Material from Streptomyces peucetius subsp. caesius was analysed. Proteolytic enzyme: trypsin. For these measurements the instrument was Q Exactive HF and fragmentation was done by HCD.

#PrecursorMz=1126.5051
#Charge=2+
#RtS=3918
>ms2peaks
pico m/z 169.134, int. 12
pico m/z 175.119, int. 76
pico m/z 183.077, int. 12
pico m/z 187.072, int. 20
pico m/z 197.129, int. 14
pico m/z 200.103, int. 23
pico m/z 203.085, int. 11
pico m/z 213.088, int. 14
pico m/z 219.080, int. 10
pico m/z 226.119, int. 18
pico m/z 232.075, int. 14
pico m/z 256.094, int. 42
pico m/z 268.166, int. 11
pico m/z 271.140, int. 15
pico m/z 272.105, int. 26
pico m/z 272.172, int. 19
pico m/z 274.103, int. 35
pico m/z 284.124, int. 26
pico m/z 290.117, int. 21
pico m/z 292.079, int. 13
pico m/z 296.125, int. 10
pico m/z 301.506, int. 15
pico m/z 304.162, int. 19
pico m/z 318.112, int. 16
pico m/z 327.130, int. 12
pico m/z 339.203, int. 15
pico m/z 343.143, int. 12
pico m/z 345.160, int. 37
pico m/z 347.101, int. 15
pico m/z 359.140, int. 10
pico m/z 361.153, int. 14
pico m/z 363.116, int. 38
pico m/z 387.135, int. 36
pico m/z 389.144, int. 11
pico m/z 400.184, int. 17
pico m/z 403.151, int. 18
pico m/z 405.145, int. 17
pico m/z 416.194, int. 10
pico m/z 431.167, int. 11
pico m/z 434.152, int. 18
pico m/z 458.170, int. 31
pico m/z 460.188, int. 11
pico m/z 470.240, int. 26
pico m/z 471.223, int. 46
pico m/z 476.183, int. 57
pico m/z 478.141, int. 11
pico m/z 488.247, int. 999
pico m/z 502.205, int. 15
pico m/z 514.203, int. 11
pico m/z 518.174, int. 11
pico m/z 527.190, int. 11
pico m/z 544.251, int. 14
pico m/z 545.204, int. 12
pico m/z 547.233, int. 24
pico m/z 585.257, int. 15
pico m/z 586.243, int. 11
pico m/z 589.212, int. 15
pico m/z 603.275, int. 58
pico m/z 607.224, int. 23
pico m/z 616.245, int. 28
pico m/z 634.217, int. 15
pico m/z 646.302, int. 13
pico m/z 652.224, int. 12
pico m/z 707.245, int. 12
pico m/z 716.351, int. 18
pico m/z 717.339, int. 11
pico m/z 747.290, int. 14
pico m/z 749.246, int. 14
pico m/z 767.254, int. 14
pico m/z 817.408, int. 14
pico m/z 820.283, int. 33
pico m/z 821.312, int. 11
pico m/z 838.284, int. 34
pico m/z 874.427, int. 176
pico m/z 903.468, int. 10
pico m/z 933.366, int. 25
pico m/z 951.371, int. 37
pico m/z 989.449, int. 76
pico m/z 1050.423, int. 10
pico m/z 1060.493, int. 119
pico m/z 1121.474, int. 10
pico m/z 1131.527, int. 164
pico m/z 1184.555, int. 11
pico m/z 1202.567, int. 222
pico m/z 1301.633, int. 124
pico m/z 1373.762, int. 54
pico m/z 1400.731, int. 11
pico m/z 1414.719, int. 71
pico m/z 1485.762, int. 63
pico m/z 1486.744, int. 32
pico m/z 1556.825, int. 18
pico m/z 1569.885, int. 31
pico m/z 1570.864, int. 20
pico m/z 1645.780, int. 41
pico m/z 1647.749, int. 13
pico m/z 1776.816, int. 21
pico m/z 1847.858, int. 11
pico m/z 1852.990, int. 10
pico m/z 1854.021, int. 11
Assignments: 488.247 y4, 1202.567 y12, 874.427 y8, 1131.527 y11, 1301.633 y13, 1060.493 y10, 175.119 y1, 989.449 y9, 1414.719 y14, 1485.762 y15, 603.275 y5, 476.183 b5, 471.223 y4-17, 256.094 b3-18, 1645.780 y16, 363.116 internal-AMC[Carbamidomethyl], 345.160 internal-C[Carbamidomethyl]AL, 951.371 b9, 387.135 b4-18, 274.103 b3, 838.284 b8, 820.283 b8-18, 458.170 b5-18, 272.105 internal-ASM-18, 470.240 y4-18, 933.366 b9-18, 607.224 b6, 290.117 internal-ASM, 1776.816 y17, 187.072 b2, 304.162 y2, 434.152 internal-AMC[Carbamidomethyl]A, 716.351 y6, 405.145 b4, 589.212 b6-18, 585.257 y5-18, 213.088 internal-DP, 749.246 b7-18, 361.153 internal-ASMA, 817.408 y7, 767.254 b7, 232.075 internal-C[Carbamidomethyl]A, 292.079 internal-MC[Carbamidomethyl], 1847.858 y18, 203.085 internal-MA, 586.243 y5-17, 1184.555 y12-18, 1121.474 b11, 219.080 internal-SM
ID: DASMAMC[Carbamidomethyl]ALVAAADGTIDPSER [firm]
PTMs: carbamidomethylation on C7
Calculated mass: 2250.9919 Da
Mass error: +1.7 ppm
Backbone bonds with an ion: 19 of 21
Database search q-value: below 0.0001
Neutral mass: 2250.996 Da
Residues whose order the peaks leave open: D1-A2, P19-S20